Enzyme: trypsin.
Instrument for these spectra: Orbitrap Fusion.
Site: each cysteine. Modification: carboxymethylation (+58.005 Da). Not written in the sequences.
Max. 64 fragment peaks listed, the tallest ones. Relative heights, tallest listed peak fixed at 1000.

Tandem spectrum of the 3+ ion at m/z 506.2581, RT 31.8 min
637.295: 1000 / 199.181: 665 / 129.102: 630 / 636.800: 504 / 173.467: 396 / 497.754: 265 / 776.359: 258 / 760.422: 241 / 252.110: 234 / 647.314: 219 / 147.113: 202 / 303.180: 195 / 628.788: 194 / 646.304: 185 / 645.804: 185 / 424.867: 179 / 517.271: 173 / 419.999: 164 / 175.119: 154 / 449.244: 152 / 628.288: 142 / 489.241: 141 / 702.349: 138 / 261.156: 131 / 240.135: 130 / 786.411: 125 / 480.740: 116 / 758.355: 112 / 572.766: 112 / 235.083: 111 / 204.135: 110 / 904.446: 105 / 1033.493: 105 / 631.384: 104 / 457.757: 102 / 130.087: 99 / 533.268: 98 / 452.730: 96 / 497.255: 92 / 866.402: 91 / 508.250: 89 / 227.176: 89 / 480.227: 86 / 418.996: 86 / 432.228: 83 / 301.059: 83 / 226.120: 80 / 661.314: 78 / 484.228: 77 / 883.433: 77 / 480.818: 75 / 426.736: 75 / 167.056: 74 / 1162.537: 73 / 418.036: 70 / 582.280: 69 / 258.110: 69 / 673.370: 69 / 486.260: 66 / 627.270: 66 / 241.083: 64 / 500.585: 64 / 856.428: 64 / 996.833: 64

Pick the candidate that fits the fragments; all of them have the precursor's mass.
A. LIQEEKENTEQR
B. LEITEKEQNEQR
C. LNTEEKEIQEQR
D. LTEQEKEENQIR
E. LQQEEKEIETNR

Selected: A, LIQEEKENTEQR.

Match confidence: high
Interpreted peaks:
- y1 +R, 175.12
- y2 +Q, 303.18
- y3 +E, 432.23
- y4 +T, 533.27
- y5 +N, 647.31
- y6 +E, 776.36
- y7 +K, 904.45
- y7^2, 452.73
- y8 +E, 1033.49
- y9 +E, 1162.54
- y10^2 +Q, 645.80
- y11^2 +I, 702.35
- b2 +LI, 227.18
- y6-H2O, 758.36
- y8-H2O^2, 508.25
- y9-H2O^2, 572.77
- y10-H2O^2, 636.80
- y10-NH3^2, 637.30
- a2, 199.18
- prec-NH3^3, 500.59
- internal QE, 258.11
- y10^2 13C, 646.30